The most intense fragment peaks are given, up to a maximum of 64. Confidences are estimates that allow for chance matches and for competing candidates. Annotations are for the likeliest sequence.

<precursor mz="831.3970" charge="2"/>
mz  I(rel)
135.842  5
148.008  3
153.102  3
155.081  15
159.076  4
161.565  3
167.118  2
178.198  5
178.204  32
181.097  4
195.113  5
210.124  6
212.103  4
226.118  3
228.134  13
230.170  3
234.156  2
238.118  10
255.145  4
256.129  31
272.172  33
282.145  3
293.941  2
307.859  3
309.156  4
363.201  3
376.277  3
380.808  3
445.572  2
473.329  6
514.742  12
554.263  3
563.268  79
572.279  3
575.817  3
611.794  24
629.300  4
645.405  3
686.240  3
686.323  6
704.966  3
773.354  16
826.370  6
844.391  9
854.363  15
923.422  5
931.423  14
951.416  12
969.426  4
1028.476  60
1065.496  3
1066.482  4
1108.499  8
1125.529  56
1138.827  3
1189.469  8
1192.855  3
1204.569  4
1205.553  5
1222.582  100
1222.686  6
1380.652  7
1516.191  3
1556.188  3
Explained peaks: y2 272.17 | y6 572.28 | y7 629.30 | y8 686.32 | y9 773.35 | y10 844.39 | y11 931.42 | y12 1028.48 | y12^2+ 514.74 | y13 1125.53 | y13^2+ 563.27 | y14 1222.58 | y14^2+ 611.79 | y16 1380.65 | b3 282.15 | b15 1204.57 | y2-NH3 255.15 | y6-H2O 554.26 | y13-NH3 1108.50 | y14-NH3 1205.55 | PG internal 155.08 | GT internal 159.08 | PP-CO internal 167.12 | PP internal 195.11 | APG internal 226.12 | PGT-H2O internal 238.12 | PGT internal 256.13
Possible sequences:
1. (+42.01)-AAPGTPPPSASGGGGGEPR, 99%
Mods: acetylation on the N-terminus; Share of listed intensity explained: 73%; Source protein: Thymidine phosphorylase (Tymp, Q99N42); Position in protein: 2-20; Species: Mus musculus

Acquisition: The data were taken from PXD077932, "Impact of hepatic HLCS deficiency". Biological source: Mus musculus. Recorded for this sample: run type: fraction series; material: liver; genotype: Hlcs floxed; time: 24 h fasted; tmt mix: eGFP-injected control and iCre-injected Hlcs liver knockout; fraction: 3. Enzyme: trypsin. Fragmentation was carried out by HCD, with Orbitrap Fusion Lumos as the instrument.